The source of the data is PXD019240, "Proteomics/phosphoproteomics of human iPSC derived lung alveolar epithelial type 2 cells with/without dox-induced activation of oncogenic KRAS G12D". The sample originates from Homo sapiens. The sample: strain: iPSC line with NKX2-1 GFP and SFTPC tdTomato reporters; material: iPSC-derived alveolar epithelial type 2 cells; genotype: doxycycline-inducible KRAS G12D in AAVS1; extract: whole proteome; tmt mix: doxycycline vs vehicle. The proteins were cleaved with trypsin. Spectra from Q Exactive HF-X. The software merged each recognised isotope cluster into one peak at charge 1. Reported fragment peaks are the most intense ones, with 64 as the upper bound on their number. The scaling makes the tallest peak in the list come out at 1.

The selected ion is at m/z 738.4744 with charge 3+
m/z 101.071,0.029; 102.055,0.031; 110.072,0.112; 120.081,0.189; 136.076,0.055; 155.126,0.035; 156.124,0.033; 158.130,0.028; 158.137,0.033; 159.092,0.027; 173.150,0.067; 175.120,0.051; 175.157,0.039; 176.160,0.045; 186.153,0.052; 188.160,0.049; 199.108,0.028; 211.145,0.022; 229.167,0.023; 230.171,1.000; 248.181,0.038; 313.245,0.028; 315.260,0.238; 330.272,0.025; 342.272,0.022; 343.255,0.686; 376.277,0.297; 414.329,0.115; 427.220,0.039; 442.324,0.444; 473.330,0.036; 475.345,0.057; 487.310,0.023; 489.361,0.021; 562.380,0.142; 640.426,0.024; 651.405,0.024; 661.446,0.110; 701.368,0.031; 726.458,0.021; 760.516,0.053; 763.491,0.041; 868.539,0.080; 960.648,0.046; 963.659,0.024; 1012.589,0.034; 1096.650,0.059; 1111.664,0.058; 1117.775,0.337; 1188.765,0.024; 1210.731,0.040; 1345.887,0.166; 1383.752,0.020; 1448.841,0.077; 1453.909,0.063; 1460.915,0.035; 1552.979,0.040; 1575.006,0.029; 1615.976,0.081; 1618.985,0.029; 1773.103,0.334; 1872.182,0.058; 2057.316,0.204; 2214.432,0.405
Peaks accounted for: 376.277 = y1, 475.345 = y2, 562.380 = y3, 661.446 = y4, 760.516 = y5, 1117.775 = y6, 1345.887 = y8, 1460.915 = y9, 343.255 = b1, 442.324 = b2, 640.426 = b4, 868.539 = b6, 1096.650 = b8, 1453.909 = b9, 1552.979 = b10, 315.260 = a1, 414.329 = a2, 199.108 = internal PT, 427.220 = internal PTLD, 230.171 = cleaved tag
Ranking:
1) (tmt)-LVPTLDLDK(tmt)VVSVK(tmt) - high
Modified residues: a TMT 6/10/11-plex tag on the N-terminus, a TMT 6/10/11-plex tag on K9 and a TMT 6/10/11-plex tag on K14
Formula: C94[13C]12H184N19[15N]3O27
Theoretical neutral mass: 2212.4015 Da
Mass error: -0.1 ppm
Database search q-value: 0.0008
Source protein: Ubiquitin-like modifier-activating enzyme ATG7 (ATG7, O95352)
Organism: Homo sapiens
Order not shown by the fragments: P3-T4, L7-D8